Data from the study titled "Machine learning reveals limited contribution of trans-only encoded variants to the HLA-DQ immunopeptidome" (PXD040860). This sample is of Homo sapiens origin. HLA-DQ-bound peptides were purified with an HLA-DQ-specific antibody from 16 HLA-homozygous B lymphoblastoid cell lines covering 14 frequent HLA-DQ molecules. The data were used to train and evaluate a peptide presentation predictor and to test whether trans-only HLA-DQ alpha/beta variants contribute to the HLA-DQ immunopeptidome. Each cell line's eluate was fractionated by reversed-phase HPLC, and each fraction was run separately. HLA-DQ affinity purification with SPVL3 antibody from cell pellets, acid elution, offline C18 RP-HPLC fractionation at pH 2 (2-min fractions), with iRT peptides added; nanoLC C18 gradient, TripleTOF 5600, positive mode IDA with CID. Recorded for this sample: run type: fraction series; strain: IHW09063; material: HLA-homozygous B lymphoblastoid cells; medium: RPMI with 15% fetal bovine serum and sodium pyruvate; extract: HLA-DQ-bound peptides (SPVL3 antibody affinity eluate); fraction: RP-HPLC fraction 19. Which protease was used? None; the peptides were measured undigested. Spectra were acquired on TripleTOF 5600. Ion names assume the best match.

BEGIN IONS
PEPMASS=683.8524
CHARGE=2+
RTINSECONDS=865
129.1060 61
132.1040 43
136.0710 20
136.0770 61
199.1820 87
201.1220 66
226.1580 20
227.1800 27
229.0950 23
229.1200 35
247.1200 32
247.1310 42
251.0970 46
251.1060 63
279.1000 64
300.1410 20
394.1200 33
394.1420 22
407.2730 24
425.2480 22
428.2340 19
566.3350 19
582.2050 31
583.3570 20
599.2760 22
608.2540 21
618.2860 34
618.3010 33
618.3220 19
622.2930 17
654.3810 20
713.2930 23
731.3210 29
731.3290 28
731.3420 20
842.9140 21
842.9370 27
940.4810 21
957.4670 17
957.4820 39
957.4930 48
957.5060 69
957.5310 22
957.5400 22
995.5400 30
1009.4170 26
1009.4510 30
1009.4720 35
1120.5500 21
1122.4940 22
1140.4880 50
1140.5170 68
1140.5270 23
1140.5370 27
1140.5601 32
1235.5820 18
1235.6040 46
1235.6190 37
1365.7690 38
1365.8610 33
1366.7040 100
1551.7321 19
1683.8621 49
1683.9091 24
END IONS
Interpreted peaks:
* 132.1040 = y1
* 136.0770 = Imm-Y
* 199.1820 = a2
* 227.1800 = b2
* 229.1200 = y2-H2O
* 247.1310 = y2
* 394.1200 = internal-DYD
* 566.3350 = b5-NH3
* 583.3570 = b5
* 608.2540 = y5-H2O
* 618.3010 = b11++
* 654.3810 = b6
* 713.2930 = y6
* 940.4810 = b9-NH3
* 957.5060 = b9
* 1120.5500 = b10
* 1122.4940 = y10-H2O
* 1140.5170 = y10
* 1235.5820 = b11
* 1366.7040 = parent
Proposed peptide: LIKNNASTDYDL
Est. probability: 99%
Elemental formula: C59H95N15O22
Calculated mass: 1365.6776 Da
Mass error: +9.2 ppm
Share of listed intensity explained: 36%
Bonds covered: 6 of 11
Protein match: Large ribosomal subunit protein uL3 (RPL3, P39023)
Neutral mass: 1365.690 Da